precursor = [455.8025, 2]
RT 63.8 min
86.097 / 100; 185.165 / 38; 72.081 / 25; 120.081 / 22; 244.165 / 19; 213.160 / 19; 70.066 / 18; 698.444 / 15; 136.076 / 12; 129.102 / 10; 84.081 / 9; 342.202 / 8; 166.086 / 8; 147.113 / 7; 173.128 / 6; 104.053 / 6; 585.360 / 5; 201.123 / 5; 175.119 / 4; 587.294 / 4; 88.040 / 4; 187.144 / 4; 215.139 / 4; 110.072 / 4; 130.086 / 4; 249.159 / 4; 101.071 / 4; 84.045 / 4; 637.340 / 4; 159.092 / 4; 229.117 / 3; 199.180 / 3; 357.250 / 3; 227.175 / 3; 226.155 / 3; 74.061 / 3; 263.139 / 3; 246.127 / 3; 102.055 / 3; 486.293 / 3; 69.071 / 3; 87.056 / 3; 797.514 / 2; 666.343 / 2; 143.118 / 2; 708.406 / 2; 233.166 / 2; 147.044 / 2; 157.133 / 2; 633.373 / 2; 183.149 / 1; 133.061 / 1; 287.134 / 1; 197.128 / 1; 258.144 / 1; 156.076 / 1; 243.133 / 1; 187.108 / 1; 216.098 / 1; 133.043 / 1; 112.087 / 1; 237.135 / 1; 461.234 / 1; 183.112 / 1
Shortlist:
1. IVIVELPK (near certain)
Elemental formula: C44H79N9O11; Calculated mass: 909.5899 Da; Precursor error: +0.6 ppm; Bonds covered: 7 of 7; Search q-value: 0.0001; From protein: ABC transporter family protein (GL50803_0087446, A8BCB4); Residues: 899-906; Protein's organism: Giardia intestinalis
Peak labels: 70.066: imm(P); 72.081: imm(V); 84.045: imm(E-H2O); 84.081: imm(K-NH3); 86.097: imm(L/I); 102.055: imm(E); 129.102: y1-H2O; 130.086: y1-NH3; 147.113: y1; 185.165: a2; 201.123: VE-CO internal; 213.160: b2; 215.139: EL-CO internal; 226.155: y2-H2O; 229.117: VE internal; 243.133: EL internal; 244.165: y2; 342.202: IVE internal; 357.250: y3; 486.293: y4; 585.360: y5; 698.444: y6; 797.514: y7

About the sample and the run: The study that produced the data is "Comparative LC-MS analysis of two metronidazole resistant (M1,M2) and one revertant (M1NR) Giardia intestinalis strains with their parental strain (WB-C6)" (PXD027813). This one is from Giardia lamblia ATCC 50803. Conditions of this sample: material: trophozoite cells; medium: TYI-S-33; strain: WB-C6; genotype: parental, metronidazole sensitive. The peptides result from digestion with trypsin. Fragment spectra were generated by HCD and measured on Q Exactive Plus.